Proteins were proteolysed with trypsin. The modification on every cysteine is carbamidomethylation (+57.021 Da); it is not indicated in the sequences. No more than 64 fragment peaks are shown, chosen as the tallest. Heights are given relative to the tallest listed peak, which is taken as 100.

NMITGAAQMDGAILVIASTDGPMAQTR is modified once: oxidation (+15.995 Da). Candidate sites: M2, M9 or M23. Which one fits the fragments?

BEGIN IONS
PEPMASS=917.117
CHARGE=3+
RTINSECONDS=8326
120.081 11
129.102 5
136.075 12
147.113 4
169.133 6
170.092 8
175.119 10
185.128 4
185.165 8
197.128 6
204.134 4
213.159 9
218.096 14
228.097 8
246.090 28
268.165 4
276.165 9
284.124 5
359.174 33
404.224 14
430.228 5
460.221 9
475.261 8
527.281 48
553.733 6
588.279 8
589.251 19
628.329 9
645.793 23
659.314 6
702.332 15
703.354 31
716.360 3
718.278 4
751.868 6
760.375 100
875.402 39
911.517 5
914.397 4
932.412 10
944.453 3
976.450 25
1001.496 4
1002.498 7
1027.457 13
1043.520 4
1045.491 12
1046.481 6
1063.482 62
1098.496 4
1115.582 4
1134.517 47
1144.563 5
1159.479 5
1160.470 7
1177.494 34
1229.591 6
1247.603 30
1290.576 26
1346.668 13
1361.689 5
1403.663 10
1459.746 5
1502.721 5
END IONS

b2+ at 246.090, b3+ at 359.174 and b4+ at 460.221 can be matched with the modification on M9, but not with it on M2. Compatible with y7+ at 760.375, y10+ at 1063.482 and y11+ at 1134.517: M9. Not compatible: M23. The answer is M9, corresponding to NMITGAAQM(ox)DGAILVIASTDGPMAQTR.

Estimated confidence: very high
Matched peaks:
y1+: 175.12
y2+: 276.17
y3+: 404.22
y4+: 475.26
y6+: 703.35
y7+: 760.38
y8+: 875.40
y9+: 976.45
y10+: 1063.48
y11+: 1134.52
y12+: 1247.60
y13+: 1346.67
y14+: 1459.75
b2+: 246.09
b3+: 359.17
b4+: 460.22
b6+: 588.28
b7+: 659.31
b12+: 1177.49
b13+: 1290.58
b14+: 1403.66
b15+: 1502.72
y12-H2O+: 1229.59
b12-H2O+: 1159.48
b12-NH3+: 1160.47
a2+: 218.10
AI internal: 185.13
LV-CO internal: 185.17
LV internal: 213.16